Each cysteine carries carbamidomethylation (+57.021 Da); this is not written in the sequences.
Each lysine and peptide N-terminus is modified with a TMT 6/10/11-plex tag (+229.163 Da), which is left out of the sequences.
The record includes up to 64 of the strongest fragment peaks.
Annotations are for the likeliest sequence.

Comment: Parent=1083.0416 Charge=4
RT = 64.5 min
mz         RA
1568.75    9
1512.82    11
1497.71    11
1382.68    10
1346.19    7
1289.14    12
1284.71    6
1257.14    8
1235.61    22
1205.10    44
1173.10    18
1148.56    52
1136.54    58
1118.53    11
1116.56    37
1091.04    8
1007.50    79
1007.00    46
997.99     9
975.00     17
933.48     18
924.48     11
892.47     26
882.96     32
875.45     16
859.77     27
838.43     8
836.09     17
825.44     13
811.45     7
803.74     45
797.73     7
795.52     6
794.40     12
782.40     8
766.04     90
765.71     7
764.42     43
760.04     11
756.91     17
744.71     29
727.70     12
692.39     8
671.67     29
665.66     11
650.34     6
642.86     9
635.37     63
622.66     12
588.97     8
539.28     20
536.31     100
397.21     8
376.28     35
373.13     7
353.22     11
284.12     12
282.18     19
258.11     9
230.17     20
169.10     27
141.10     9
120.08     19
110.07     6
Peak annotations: y1 (376.28) | y2 (536.31) | y3 (635.37) | y4 (764.42) | y5 (892.47) | y6 (1007.50) | y7 (1136.54) | y8 (1235.61) | y9 (1382.68) | y10 (1497.71) | y11 (1568.75) | b3 (795.52) | b7 (1284.71) | b7 2+ (642.86) | b8 2+ (692.39) | b9 (1512.82) | b9 2+ (756.91) | b10 2+ (825.44) | b11 2+ (882.96) | b11 3+ (588.97) | b12 2+ (933.48) | b12 3+ (622.66) | b13 2+ (1007.00) | b13 3+ (671.67) | b15 2+ (1091.04) | b15 3+ (727.70) | b16 2+ (1148.56) | b16 3+ (766.04) | b17 2+ (1205.10) | b17 3+ (803.74) | b18 3+ (836.09) | b19 2+ (1289.14) | b19 3+ (859.77) | y5-NH3 (875.45) | y7-H2O (1118.53) | b12-H2O 2+ (924.48) | b13-H2O 2+ (997.99) | PA-CO internal (141.10) | PA internal (169.10) | QE internal (258.11) | LPA internal (282.18) | PAD internal (284.12) | PAIA internal (353.22) | EDQ internal (373.13) | PADL internal (397.21) | PAIAAD internal (539.28) | Imm-H (110.07) | Imm-F (120.08) | tag ion (230.17)
Peptide call: KAHCLSEVEHDTM(+15.99)PADLPAIAADFVEDQEVCK, 99%
Chemical formula: C178[13C]12H301N44[15N]3O61S3 | Precursor error: +0.0 ppm | Backbone bonds with an ion: 24 of 31 | Stretches of unproven order: K1-H3, C4-E7, P14-A15, I20-A21

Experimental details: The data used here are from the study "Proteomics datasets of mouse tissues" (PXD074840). The biological material was derived from Mus musculus. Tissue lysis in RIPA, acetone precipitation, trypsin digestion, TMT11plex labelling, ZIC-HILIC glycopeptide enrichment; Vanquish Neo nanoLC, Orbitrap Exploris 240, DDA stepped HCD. Experimental condition: strain: C57BL/6N; sex: male and female mixed in TMT set. Peptides were generated by digestion with trypsin. Acquisition: HCD on Orbitrap Exploris 240.